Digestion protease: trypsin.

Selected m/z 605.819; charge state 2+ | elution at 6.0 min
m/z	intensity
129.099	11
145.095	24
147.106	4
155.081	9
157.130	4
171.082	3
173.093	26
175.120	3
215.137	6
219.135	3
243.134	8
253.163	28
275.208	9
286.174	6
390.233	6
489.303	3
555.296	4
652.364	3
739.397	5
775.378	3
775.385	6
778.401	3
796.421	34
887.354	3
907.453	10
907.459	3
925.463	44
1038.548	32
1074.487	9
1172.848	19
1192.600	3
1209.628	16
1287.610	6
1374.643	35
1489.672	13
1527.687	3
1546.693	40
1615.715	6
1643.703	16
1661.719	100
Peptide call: TAIEGSYVDKK
Probability: 0.99
Mods: none
Chemical formula: C53H87N13O19
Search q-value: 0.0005
Residues whose order the peaks leave open: none
Labelled peaks:
mz,ion
925.463,y8+
796.421,y7+
1038.548,y9+
173.093,b2+
145.095,a2+
907.453,y8-H2O+
275.208,y2+
155.081,b2-H2O+
286.174,b3+
390.233,y3+
739.397,y6+
555.296,y10++
652.364,y5+
489.303,y4+